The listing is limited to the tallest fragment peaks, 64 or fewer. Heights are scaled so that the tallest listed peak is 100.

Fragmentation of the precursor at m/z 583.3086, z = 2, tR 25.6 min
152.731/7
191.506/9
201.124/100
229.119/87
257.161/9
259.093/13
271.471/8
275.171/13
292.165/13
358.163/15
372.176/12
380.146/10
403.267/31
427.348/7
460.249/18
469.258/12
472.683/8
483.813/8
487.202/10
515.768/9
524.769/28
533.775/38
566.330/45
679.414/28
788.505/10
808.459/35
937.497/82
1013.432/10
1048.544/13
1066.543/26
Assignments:
y2: 275.171
y3: 403.267
y4: 566.330
y5: 679.414
y6: 808.459
y7: 937.497
y7++: 469.258
y8: 1066.543
y8++: 533.775
b2: 229.119
b3: 358.163
b4: 487.202
y2-H2O: 257.161
y7-H2O++: 460.249
y8-H2O++: 524.769
a2: 201.124
int. EE: 259.093
int. YK: 292.165
int. EEI: 372.176
Best hit: VEEEIYKQK
Certainty: 99%
Also possible: nothing close
Mods: none | Molecular formula: C52H84N12O18 | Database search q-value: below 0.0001 | Protein's organism: Aquifex aeolicus | Residues whose order the peaks leave open: Q8-K9

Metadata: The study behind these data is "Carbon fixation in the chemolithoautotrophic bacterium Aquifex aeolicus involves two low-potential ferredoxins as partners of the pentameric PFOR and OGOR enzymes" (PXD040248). The sample derives from Aquifex aeolicus. Digestion was done with trypsin. Run on Q Exactive, fragmented with HCD.